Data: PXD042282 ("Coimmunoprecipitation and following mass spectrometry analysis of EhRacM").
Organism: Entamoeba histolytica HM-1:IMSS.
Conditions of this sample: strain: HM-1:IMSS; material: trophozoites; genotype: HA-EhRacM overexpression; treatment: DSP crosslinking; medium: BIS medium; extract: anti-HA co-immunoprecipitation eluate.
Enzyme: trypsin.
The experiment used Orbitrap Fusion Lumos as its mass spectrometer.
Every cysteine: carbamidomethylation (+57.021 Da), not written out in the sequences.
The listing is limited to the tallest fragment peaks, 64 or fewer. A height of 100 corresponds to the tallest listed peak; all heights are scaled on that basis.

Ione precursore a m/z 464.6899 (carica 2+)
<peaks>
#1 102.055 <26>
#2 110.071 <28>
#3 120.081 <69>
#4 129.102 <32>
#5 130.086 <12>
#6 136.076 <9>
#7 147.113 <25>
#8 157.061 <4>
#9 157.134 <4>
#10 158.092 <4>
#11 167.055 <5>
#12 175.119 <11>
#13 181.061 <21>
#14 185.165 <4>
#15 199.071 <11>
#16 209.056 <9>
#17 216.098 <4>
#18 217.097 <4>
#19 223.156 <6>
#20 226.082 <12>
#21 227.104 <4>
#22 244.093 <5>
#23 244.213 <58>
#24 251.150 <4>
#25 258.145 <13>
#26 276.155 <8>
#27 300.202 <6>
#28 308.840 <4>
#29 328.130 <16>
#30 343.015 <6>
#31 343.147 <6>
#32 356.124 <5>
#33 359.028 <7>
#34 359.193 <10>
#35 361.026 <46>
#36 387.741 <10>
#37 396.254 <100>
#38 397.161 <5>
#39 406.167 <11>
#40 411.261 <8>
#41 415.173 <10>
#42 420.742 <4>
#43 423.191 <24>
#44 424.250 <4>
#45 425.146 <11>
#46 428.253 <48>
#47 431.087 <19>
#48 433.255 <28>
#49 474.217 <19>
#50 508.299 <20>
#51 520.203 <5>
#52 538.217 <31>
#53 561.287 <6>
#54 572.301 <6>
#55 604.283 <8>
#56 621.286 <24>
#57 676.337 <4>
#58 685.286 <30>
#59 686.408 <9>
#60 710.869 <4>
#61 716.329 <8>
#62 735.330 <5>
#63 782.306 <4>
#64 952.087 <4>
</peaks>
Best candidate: ENFDM(+15.99)EK, probability 0.99
Modified residues: oxidation on M5; Formula: C38H57N9O16S; Precursor error: +0.9 ppm; Share of listed intensity explained: 39%; Bonds covered: 5 of 6; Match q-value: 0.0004; Protein: Vesicle-fusing ATPase (EHI_004640, C4LYS4); Neutral mass: 927.365 Da; Order not fixed by the main ion series: E1-N2
Fragment ions: 102.055 a1 | 120.081 imm(F) | 129.102 y1-18 | 130.086 y1-17 | 147.113 y1 | 216.098 a2 | 226.082 b2-18 | 244.093 b2 | 258.145 y2-18 | 276.155 y2 | 343.147 y5^2+ | 359.193 y3-64 | 406.167 y3-17 | 423.191 y3 | 474.217 y4-64 | 520.203 y4-18 | 538.217 y4 | 621.286 y5-64 | 685.286 y5 | 735.330 y6-64 | 782.306 y6-17